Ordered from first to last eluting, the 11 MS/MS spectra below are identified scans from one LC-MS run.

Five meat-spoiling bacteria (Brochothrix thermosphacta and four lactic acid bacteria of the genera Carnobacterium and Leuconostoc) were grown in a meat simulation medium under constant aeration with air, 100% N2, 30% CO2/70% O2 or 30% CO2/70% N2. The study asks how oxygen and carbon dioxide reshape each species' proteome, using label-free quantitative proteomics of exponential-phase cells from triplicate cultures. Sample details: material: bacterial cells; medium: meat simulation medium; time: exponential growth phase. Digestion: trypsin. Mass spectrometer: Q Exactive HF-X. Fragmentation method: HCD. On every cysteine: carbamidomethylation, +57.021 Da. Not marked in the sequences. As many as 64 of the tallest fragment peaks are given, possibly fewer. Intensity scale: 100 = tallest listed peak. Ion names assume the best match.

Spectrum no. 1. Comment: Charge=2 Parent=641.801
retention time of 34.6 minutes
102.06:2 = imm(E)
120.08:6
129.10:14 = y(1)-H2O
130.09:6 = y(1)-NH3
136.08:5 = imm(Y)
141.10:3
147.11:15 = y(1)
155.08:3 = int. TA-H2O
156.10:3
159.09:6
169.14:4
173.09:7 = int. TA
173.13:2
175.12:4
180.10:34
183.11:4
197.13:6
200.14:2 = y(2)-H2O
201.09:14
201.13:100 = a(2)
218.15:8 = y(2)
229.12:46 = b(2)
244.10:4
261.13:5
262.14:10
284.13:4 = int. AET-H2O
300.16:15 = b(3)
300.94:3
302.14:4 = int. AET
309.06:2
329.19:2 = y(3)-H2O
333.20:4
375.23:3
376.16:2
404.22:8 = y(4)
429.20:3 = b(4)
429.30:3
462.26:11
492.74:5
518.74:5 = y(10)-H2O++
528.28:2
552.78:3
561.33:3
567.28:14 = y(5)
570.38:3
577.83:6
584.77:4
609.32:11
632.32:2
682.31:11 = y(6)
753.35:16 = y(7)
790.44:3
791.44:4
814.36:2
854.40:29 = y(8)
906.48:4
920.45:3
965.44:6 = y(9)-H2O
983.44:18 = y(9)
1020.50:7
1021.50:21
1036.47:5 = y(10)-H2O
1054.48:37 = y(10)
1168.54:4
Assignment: DIAETADYGEAK, 99%
Elemental formula: C54H83N13O23
Residues whose order the peaks leave open: D1-I2, G9-E10
Probably mixed in: LM(ox)DDTQVSIDK/2 at m/z 640.81, with b(2) 261.13, y(2) 262.14, y(3) 375.23, b(3) 376.16, y(4) 462.26, y(5) 561.33, y(7) 790.44, y(9) 1020.50

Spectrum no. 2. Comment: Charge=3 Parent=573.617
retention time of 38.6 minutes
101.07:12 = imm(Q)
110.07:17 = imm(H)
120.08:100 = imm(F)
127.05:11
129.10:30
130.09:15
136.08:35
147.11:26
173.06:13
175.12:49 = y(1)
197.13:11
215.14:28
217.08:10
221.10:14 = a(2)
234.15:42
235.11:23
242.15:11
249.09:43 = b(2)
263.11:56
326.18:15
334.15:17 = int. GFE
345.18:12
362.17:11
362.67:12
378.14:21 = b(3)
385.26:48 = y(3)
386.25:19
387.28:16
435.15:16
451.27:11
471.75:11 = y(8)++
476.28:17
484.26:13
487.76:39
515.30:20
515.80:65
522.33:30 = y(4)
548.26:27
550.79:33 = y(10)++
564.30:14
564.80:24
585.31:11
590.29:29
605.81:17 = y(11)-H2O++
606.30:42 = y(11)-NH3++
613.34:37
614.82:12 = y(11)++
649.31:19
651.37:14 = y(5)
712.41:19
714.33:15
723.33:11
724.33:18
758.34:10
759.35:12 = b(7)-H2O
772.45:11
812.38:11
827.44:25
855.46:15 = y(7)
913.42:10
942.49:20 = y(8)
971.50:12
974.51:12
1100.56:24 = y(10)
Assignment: M(ox)TELQGTSGFEHPIR, 99%
Elemental formula: C73H115N21O25S
Residues whose order the peaks leave open: M1-T2, G6-T7, G9-F10, P13-I14
Probably mixed in: GDFDVHLESK/2 at m/z 573.78, with y(1) 147.11, b(2) 173.06, y(2) 234.15, b(4) 435.15, y(4) 476.28, y(5) 613.34, y(6) 712.41, b(8) 913.42, y(8) 974.51

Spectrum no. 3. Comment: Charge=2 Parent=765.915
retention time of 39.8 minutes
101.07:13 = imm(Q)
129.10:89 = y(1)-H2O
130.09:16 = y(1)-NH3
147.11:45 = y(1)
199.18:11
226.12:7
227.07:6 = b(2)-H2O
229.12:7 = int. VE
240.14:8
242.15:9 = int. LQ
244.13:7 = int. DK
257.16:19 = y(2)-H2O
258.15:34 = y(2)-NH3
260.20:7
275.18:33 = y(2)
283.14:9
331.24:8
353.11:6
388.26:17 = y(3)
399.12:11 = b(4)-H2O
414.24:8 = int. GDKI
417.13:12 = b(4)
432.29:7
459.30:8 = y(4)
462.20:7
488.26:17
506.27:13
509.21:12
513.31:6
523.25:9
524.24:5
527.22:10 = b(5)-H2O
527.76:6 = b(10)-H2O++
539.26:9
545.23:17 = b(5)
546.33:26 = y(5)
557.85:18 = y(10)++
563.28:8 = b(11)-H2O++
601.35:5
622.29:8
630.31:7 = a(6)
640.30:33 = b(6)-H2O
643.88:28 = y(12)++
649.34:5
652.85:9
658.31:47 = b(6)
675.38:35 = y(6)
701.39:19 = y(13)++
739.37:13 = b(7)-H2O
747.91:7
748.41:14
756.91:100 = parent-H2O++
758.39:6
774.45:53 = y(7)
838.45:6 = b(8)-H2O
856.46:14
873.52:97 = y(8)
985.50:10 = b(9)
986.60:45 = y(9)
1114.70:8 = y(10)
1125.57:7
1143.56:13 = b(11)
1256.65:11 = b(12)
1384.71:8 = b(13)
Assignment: EDGDKIVVESALQK, 99%
Elemental formula: C65H111N17O25
Residues whose order the peaks leave open: G3-D4

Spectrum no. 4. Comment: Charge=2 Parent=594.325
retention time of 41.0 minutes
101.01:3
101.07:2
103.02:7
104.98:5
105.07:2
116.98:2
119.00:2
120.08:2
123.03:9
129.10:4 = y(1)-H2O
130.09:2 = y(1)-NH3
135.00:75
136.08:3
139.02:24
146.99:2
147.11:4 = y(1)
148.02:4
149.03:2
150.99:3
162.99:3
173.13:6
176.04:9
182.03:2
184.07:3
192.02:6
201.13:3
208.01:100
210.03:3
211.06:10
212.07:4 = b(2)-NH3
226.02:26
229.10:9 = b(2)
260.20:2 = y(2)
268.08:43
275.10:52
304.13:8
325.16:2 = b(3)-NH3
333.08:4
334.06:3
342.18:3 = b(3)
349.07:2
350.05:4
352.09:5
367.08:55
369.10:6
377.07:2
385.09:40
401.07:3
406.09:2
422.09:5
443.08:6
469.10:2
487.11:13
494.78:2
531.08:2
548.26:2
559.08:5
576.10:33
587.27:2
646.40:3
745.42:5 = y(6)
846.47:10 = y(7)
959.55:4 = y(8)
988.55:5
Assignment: NNLTENELIK, 90%
Elemental formula: C50H86N14O19
Residues whose order the peaks leave open: E5-L8

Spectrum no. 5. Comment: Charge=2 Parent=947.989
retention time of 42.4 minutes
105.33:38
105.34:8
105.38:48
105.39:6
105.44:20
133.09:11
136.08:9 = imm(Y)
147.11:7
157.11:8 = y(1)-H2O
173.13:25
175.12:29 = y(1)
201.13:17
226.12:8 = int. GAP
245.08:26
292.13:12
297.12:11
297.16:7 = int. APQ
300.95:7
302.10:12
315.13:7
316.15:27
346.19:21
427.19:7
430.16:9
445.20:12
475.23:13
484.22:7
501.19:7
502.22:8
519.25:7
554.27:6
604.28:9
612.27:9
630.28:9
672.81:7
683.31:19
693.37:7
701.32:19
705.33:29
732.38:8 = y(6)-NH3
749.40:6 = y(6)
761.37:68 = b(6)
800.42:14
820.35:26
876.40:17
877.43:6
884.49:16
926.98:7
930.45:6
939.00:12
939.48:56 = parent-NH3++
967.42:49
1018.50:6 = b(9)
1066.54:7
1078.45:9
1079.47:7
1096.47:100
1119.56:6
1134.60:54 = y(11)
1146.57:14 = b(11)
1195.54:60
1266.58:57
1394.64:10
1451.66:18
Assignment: REFNVDASVGAPQVSYR, 90%
Elemental formula: C82H127N25O27
Residues whose order the peaks leave open: R1-D6, A7-V9, G10-A11, P12-Y16
Probably mixed in: SLDEGQAVEFDTEEGNR/2 at m/z 948.43, with b(2) 201.13, b(3) 316.15, y(3) 346.19, b(4) 445.20, y(4) 475.23, b(5) 502.22, y(5) 604.28, b(6) 630.28, b(7) 701.32, y(6) 705.33, y(8) 967.42, y(9) 1096.47, y(10) 1195.54, y(11) 1266.58, y(12) 1394.64, y(13) 1451.66

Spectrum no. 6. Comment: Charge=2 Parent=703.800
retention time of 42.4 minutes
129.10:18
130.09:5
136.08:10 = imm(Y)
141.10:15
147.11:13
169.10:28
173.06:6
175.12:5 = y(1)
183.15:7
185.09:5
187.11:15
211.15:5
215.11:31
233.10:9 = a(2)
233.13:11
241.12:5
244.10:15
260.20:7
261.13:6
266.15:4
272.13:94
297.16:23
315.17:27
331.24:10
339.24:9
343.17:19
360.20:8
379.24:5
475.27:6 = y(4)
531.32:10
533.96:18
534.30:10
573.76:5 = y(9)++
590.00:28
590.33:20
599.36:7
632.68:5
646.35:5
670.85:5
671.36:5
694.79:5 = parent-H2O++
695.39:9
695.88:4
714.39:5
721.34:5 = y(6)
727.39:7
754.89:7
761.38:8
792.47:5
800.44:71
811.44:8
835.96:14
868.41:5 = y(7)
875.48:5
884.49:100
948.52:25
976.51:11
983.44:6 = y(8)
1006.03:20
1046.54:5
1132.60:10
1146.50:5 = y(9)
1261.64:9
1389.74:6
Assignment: EMYDFMDKGDR, 90%
Elemental formula: C59H87N15O21S2
Residues whose order the peaks leave open: E1-M2, M6-D7, K8-D10

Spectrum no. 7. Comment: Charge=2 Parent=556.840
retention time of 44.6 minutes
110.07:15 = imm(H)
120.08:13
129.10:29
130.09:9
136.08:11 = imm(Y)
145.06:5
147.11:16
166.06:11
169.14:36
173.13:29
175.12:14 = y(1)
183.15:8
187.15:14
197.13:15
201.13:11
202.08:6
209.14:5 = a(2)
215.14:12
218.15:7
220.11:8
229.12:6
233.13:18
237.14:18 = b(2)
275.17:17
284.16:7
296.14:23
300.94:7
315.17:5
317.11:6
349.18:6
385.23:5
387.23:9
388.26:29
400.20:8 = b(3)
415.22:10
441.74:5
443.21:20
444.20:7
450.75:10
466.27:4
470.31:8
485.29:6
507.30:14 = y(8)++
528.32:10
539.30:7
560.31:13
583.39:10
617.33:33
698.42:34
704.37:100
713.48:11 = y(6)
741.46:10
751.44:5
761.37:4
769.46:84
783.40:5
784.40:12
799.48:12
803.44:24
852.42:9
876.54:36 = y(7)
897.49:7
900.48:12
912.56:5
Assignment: VHYLQLAIR, 90%
Elemental formula: C52H85N15O12
Residues whose order the peaks leave open: L4-I8

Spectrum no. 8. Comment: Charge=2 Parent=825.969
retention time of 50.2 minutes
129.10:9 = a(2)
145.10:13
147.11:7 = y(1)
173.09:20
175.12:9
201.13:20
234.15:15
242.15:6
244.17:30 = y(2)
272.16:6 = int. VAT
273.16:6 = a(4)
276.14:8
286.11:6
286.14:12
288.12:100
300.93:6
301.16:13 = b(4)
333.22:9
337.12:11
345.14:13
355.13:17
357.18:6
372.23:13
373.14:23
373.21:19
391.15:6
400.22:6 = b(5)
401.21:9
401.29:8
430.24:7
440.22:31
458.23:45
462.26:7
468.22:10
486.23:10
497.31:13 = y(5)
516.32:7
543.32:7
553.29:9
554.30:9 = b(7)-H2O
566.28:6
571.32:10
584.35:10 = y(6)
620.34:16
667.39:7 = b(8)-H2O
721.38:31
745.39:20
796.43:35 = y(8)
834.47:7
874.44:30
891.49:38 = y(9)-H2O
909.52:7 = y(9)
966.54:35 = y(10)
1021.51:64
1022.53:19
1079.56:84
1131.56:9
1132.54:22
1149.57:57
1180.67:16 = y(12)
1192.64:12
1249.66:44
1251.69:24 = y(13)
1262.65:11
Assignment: VGSGVATLGLPDSPGVPK, 99%
Elemental formula: C73H123N19O24
Residues whose order the peaks leave open: V1-G4, T7-L8, P11-D12, P14-V16
Probably mixed in: TADIGIGMGITGTEVSK/2 at m/z 825.43, with b(2) 173.09, y(2) 234.15, b(3) 288.12, y(3) 333.22, b(4) 401.21, b(5) 458.23, y(4) 462.26, b(6) 571.32, y(6) 620.34, y(7) 721.38, y(8) 834.47, y(10) 1022.53, y(11) 1079.56, y(12) 1192.64, y(13) 1249.66

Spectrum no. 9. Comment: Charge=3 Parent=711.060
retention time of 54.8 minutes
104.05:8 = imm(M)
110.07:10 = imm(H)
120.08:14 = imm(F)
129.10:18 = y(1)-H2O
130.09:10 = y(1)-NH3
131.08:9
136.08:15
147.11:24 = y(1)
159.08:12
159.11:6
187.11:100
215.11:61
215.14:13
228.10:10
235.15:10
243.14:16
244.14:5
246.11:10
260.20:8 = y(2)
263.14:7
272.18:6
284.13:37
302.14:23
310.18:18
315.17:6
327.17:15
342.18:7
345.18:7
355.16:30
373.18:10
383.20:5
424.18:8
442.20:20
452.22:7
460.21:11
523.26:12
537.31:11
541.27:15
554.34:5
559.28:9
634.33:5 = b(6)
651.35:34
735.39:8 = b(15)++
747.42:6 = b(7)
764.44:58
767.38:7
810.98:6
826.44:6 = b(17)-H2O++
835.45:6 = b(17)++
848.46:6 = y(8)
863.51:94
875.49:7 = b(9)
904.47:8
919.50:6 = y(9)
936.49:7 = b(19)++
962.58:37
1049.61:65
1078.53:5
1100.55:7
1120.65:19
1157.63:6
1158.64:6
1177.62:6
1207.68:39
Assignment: RTFATGIAGISHAADSLMAIK, 90%
Elemental formula: C93H155N27O28S
Residues whose order the peaks leave open: R1-G6, A8-G9, I10-H12, A14-D15, S16-L17, M18-A19
Probably mixed in: DVSASVVLNNLYK/2 at m/z 711.40, with b(2) 215.11, b(3) 302.14, y(2) 310.18, b(4) 373.18, b(5) 460.21, y(4) 537.31, b(6) 559.28, y(5) 651.35, y(6) 764.44, y(7) 863.51, y(8) 962.58, y(9) 1049.61, y(10) 1120.65, y(11) 1207.68

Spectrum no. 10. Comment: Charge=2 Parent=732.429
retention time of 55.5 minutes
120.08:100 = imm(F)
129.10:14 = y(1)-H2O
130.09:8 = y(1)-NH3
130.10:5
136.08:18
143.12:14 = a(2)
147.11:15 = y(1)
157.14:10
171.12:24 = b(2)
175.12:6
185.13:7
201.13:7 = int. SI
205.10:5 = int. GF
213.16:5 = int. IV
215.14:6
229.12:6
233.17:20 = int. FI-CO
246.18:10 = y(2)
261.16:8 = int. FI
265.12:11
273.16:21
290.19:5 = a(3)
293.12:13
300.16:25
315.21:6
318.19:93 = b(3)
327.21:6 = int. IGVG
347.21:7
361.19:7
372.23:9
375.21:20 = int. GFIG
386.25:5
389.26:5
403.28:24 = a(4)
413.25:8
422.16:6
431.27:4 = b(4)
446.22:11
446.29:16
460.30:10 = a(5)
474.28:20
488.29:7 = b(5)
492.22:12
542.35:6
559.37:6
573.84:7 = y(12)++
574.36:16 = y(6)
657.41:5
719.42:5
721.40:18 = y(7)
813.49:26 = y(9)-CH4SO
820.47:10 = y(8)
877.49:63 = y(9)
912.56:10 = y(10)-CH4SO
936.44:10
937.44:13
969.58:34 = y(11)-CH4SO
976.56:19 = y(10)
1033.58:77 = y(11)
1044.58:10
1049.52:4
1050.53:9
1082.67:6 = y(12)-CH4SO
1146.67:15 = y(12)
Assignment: IGFIGVGVM(ox)GASIVK, 99%
Elemental formula: C67H114N16O18S
Residues whose order the peaks leave open: I1-G2, G10-I13

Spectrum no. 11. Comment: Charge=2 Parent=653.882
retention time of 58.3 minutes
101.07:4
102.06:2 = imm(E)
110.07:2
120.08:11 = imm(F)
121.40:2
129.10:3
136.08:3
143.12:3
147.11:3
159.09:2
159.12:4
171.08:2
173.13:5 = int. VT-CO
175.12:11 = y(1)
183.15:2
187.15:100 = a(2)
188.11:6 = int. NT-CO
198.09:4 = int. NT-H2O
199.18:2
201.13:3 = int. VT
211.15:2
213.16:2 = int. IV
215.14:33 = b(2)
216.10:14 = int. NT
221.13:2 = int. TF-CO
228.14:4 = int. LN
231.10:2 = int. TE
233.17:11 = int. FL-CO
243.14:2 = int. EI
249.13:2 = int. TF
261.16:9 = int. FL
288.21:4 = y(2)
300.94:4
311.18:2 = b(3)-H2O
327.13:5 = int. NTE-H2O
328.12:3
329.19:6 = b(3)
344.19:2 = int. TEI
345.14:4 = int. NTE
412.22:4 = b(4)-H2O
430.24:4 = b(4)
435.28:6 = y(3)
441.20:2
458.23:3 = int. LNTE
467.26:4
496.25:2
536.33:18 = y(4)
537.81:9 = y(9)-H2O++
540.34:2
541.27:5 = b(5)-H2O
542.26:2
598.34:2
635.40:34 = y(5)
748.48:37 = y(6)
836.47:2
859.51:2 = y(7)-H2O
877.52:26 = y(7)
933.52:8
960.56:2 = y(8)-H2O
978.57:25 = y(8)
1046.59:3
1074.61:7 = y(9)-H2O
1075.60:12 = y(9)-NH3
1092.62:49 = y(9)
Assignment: TLNTEIVTFLR, 99%
Elemental formula: C59H99N15O18
Residues whose order the peaks leave open: T1-L2